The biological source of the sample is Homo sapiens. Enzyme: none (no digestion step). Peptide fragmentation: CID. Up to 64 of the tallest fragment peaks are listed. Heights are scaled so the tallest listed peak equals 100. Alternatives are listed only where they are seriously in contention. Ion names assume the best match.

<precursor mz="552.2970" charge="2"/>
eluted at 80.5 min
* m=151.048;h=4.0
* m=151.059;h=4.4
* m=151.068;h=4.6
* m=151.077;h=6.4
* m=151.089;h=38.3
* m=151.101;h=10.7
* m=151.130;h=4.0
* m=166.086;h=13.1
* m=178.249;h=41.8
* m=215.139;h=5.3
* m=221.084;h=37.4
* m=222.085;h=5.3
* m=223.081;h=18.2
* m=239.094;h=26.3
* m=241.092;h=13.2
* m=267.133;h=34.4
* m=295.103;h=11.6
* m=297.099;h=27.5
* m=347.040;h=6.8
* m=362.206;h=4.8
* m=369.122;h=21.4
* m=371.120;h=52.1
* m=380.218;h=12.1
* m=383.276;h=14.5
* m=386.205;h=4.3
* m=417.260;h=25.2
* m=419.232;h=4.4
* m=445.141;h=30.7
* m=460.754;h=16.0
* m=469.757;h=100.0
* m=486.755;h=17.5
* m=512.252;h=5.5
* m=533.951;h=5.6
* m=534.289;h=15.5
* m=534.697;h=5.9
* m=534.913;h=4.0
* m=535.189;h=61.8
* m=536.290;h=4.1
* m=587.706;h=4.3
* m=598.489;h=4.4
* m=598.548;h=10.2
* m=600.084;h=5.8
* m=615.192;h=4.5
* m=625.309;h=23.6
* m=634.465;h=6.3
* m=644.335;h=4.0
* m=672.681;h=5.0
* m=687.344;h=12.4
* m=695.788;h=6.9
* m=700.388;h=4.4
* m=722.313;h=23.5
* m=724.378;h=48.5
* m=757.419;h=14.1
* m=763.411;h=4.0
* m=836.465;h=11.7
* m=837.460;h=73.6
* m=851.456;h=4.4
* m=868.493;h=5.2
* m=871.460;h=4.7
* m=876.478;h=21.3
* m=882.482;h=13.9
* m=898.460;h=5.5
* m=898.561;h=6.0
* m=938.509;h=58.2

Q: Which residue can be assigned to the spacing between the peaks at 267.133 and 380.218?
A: Observed difference: 113.085. Matching residue: leucine or isoleucine (L/I). Residue mass: 113.084.

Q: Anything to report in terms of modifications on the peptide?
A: No reportable modification.

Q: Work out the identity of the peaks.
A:
y1	166.086
y2	267.133
y3	380.218
b5	625.309
b6	724.378
b7	837.460
b7++	419.232
b8	938.509
b8++	469.757
y3-H2O	362.206
b8-H2O++	460.754

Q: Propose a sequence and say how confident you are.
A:
* RTYGFVLTF | 0.95

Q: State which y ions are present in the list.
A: y1, y2 and y3.